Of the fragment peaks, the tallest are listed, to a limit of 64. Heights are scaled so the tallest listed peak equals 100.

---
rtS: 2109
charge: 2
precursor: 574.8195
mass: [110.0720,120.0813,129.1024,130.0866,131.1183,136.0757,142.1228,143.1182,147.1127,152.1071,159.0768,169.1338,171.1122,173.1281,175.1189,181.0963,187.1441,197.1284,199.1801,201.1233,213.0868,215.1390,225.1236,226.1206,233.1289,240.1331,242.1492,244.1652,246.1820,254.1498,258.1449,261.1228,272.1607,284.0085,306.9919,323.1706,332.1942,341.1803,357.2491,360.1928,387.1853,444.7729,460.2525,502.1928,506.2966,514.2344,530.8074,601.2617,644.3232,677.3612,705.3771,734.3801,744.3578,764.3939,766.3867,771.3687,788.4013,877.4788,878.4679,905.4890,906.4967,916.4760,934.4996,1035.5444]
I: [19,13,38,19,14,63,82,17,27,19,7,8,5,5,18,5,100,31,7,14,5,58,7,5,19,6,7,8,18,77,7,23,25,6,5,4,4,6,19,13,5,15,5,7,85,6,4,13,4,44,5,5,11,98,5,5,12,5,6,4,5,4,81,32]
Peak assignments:
147.1127: y1
246.1820: y2
506.2966: y4
677.3612: y6
764.3939: y7
877.4788: y8
934.4996: y9
1035.5444: y10
215.1390: b2
272.1607: b3
129.1024: y1-H2O
130.0866: y1-NH3
197.1284: b2-H2O
254.1498: b3-H2O
187.1441: a2
244.1652: a3
143.1182: int. GL-CO
159.0768: int. TG
171.1122: int. GL
173.1281: int. LS-CO
201.1233: int. LS
233.1289: int. PY-CO
240.1331: int. GLS-H2O
258.1449: int. GLS
261.1228: int. PY
360.1928: int. PYV
136.0757: immonium Y
Candidate: ITGLSGNPYVK (very strong)
PTMs: none
Formula: C52H85N13O16
Monoisotopic mass: 1147.6237 Da
Mass error: +0.6 ppm
Organism: Homo sapiens
Order not shown by the fragments: G6-N7, P8-Y9

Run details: Sampled organism(s): Homo sapiens. Fragmentation was done with HCD.